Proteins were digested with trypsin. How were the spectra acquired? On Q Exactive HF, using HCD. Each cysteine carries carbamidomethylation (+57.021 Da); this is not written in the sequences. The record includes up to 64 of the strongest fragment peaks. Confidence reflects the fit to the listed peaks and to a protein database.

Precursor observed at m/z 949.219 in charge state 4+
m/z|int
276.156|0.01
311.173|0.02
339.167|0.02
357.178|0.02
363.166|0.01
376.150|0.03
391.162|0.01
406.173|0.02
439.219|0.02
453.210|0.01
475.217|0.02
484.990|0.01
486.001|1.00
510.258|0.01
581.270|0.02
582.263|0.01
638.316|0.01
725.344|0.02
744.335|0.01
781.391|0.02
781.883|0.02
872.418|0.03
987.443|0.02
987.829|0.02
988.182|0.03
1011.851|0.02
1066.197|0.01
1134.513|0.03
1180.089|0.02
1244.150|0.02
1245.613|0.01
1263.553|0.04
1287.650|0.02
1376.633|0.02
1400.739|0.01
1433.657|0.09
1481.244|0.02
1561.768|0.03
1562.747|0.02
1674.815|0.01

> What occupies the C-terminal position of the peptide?
K, that is, lysine.

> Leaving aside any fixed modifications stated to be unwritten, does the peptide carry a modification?
No, nothing to report.

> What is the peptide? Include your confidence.
ENLNQYAPDYVKGTAVNELIKGIEFDFSGAAYEK, 99%

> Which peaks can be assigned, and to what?
m/z 276.156: y2
m/z 339.167: b3-H2O
m/z 357.178: b3
m/z 363.166: int(QYA)
m/z 376.150: int(PDY)
m/z 406.173: int(NQY)
m/z 439.219: y3
m/z 453.210: b4-H2O
m/z 475.217: int(PDYV)
m/z 510.258: y4
m/z 581.270: b5-H2O
m/z 582.263: b5-NH3
m/z 638.316: y6
m/z 725.344: y7
m/z 744.335: b6-H2O
m/z 781.391: y14++
m/z 872.418: y8
m/z 987.443: y9
m/z 987.829: y27+++
m/z 1134.513: y10
m/z 1180.089: y22++
m/z 1244.150: y23++
m/z 1263.553: y11
m/z 1376.633: y12
m/z 1433.657: y13
m/z 1481.244: y27++
m/z 1561.768: y14
m/z 1674.815: y15

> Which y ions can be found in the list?
y2, y3, y4, y6, y7, y8, y9, y10, y11, y12, y13, y14, y15, y22, y23 and y27.

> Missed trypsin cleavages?
The chain stayed uncut after K12 and K21, which makes 2.